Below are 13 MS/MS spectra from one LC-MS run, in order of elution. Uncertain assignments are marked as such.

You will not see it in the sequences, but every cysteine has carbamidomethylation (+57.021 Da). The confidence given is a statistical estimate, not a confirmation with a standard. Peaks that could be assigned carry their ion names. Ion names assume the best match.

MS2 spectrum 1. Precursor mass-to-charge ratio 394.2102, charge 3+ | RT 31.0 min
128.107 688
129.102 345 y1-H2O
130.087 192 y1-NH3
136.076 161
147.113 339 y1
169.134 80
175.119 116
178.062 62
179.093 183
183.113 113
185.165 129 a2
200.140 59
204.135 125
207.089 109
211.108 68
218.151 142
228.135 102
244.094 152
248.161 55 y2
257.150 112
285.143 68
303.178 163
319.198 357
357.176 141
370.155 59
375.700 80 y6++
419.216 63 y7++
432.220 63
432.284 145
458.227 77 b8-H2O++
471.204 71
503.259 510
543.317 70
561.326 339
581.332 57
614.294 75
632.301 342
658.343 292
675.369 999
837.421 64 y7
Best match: VLMSHDIHTK (0.90)
Molecular formula: C51H85N15O15S
Error: +1.5 ppm
Another precursor seems to contribute: INEITAK (2+), giving 218.15 [y2], 228.14 [b2], 319.20 [y3], 357.18 [b3], 432.28 [y4], 561.33 [y5], 675.37 [y6]

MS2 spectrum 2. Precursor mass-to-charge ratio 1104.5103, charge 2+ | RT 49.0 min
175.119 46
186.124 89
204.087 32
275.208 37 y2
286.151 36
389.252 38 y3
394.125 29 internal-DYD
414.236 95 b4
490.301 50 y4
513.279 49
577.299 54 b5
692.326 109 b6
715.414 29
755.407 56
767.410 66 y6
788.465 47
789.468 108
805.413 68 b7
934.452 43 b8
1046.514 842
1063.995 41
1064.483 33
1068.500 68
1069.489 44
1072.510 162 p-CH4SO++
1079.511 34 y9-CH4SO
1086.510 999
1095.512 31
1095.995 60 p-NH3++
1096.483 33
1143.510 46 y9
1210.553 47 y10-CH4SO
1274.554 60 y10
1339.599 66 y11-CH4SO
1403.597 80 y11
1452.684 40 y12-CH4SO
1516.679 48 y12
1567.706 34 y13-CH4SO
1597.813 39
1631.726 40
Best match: IGKDYDIEMNM(ox)DNYTNKK (0.85)
Molecular formula: C93H146N24O34S2
Error: +8.4 ppm

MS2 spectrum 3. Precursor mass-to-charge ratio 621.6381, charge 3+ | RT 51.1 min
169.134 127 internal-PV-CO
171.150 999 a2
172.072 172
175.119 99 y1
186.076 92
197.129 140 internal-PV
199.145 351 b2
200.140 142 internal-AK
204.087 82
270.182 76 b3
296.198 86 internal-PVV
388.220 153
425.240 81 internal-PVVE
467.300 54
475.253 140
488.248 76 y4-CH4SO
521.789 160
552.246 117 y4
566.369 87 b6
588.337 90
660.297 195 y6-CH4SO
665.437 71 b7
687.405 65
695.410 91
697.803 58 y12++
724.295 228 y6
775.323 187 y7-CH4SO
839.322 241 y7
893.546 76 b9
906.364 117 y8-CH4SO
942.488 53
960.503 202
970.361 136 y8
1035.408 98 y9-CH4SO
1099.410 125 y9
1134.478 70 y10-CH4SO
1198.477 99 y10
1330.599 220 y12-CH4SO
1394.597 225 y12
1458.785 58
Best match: VVAAKPVVEMDGDEM(ox)TR (0.99)
Molecular formula: C77H131N21O28S2
Error: +0.6 ppm

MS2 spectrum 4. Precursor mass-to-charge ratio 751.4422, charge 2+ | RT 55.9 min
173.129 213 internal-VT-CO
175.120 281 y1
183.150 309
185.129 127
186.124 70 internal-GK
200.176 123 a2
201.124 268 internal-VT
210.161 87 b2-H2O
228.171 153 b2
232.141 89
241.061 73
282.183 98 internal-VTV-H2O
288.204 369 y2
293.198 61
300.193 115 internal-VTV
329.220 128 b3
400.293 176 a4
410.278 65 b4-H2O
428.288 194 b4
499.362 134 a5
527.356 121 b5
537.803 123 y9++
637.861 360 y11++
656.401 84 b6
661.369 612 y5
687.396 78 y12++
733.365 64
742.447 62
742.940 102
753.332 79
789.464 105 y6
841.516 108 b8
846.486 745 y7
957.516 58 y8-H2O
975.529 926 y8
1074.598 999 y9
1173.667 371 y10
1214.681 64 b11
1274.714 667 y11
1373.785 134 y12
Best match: KVTVVEGKPFELR (0.99)
Molecular formula: C69H116N18O19
Error: +2.3 ppm

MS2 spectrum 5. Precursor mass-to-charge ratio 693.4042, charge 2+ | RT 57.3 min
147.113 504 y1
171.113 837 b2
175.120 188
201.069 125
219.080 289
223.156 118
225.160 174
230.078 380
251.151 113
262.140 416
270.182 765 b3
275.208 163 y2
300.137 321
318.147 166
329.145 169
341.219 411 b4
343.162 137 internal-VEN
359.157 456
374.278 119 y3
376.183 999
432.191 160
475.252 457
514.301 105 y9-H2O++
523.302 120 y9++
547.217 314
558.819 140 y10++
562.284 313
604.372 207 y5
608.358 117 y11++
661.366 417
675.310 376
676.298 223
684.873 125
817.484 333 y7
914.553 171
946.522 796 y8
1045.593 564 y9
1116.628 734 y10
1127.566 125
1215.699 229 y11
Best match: GIVAVENVTEVKK (0.99)
Molecular formula: C61H108N16O20
Error: +0.9 ppm

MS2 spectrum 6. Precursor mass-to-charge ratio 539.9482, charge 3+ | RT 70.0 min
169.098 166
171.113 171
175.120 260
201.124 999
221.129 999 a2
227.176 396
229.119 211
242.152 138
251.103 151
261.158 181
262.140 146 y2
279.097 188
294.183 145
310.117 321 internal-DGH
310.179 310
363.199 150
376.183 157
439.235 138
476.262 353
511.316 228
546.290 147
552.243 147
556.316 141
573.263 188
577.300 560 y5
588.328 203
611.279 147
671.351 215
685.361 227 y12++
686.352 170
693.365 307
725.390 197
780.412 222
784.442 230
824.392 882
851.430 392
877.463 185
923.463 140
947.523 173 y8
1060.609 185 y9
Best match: TFDGHLELKPAFDK (0.90)
Molecular formula: C75H112N18O22
Error: +1.8 ppm

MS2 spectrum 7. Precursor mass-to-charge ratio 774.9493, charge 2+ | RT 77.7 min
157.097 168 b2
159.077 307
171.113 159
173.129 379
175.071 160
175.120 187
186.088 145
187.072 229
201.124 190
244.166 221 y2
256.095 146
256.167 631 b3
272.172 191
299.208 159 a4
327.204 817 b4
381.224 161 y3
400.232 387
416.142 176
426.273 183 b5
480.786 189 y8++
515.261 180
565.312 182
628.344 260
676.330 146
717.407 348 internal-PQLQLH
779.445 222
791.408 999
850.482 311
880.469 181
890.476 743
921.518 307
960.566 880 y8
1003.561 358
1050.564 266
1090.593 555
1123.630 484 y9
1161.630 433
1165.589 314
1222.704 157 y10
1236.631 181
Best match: GVVAVYPQLQLHPK (0.99)
Molecular formula: C73H117N19O18
Error: +1.1 ppm
Another precursor seems to contribute: SINADEAATLGAVYR (2+), giving 175.12 [y1], 201.12 [b2], 565.31 [y5], 779.45 [y7], 850.48 [y8], 921.52 [y9], 1050.56 [y10], 1165.59 [y11], 1236.63 [y12]

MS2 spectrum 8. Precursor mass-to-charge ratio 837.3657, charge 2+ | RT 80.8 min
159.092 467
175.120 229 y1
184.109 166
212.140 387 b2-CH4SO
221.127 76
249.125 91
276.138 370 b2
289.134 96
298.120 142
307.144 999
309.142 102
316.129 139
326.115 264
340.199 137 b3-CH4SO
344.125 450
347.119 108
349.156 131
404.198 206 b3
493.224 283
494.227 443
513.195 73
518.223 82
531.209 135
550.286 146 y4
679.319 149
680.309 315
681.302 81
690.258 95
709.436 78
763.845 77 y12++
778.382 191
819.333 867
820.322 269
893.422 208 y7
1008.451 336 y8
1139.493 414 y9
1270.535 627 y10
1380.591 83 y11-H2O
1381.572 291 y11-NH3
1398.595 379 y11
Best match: M(ox)KQMMDDVEMMIR (0.99)
Molecular formula: C66H116N18O22S5
Error: +3.2 ppm

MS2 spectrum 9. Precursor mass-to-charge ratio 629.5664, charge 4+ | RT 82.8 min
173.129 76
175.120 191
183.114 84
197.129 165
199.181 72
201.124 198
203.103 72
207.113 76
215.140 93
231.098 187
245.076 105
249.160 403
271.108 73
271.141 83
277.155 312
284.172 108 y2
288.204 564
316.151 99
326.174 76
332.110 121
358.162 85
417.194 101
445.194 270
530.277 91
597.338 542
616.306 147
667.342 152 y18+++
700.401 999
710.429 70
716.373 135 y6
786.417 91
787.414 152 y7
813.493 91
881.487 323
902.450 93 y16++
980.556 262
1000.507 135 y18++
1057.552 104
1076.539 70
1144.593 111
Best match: WTEVPVADHVETLNHAFDVAHK (0.60)
Another precursor seems to contribute: LSDEIPTVDLR (2+), giving 175.12 [y1], 201.12 [b2], 288.20 [y2], 316.15 [b3], 445.19 [b4], 700.40 [y6], 813.49 [y7], 1057.55 [y9], 1144.59 [y10]

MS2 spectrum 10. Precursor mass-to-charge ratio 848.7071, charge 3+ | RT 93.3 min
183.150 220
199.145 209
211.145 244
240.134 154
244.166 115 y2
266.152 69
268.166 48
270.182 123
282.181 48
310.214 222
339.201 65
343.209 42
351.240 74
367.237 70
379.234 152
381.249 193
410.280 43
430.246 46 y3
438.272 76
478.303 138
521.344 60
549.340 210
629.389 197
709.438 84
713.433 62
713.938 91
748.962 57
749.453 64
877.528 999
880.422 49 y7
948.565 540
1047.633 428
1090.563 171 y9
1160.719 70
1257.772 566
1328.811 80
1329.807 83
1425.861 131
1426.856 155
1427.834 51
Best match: MCDVKPM(ox)M(ox)WNEPLETGYWPK (0.20); alternatively M(ox)CDVKPMM(ox)WNEPLETGYWPK (0.20); alternatively M(ox)CDVKPM(ox)MWNEPLETGYWPK (0.15)
The doubt is over which residue is modified.

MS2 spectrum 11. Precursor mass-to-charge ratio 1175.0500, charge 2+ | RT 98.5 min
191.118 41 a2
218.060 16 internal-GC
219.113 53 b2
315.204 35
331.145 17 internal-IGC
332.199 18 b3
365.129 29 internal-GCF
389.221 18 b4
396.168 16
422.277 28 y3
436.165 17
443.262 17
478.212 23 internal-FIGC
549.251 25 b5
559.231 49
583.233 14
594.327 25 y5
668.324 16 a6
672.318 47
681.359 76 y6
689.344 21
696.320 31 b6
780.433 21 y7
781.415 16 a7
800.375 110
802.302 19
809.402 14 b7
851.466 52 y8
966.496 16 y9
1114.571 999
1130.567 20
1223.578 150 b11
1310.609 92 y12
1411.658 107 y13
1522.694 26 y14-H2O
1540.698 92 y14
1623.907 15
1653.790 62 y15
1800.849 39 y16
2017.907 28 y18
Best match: AFIGCFLETSPCDAVSGDFKK (0.99)
Molecular formula: C104H157N25O33S2
Error: +1.6 ppm

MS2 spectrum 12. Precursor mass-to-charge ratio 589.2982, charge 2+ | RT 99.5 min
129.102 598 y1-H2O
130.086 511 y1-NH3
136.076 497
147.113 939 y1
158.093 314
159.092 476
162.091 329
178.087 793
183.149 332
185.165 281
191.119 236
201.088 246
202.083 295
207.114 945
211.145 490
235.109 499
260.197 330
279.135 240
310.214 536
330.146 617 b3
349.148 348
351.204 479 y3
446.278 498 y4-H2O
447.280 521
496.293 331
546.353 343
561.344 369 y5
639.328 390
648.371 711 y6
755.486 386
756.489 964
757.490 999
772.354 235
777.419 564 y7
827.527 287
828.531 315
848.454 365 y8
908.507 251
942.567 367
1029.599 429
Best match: (pyro)-QAFAESPIGFK (0.99)
Molecular formula: C56H80N12O16
Error: +0.3 ppm

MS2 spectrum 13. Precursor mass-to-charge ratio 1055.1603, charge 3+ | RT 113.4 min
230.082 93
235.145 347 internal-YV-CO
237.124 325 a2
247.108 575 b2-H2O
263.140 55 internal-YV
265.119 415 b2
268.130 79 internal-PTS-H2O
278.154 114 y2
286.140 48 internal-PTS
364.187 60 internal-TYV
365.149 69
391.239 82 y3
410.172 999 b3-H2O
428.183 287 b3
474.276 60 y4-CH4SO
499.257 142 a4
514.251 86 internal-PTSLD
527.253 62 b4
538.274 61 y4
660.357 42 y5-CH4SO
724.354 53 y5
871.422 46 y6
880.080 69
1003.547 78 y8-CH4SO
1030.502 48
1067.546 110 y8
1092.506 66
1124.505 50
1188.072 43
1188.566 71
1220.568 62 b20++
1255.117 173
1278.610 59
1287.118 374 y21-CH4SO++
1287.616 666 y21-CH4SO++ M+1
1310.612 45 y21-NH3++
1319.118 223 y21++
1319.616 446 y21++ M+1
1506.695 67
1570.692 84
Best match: YTYVPTSLDM(ox)YTTCLRDPVFWM(ox)IMK (0.90)
Molecular formula: C144H215N31O41S4
Error: +0.5 ppm

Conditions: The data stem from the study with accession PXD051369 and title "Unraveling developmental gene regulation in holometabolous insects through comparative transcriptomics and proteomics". The sample is from Bombyx mori. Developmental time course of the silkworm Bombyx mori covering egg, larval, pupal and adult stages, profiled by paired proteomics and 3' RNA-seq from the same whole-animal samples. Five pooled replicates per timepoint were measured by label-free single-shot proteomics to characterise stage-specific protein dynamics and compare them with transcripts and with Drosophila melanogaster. The sample: material: whole animal; time: pupa, day 3 post-pupation; stage: pupa. The digest was prepared with trypsin. Instrument: Orbitrap Exploris 480 (fragmentation by HCD).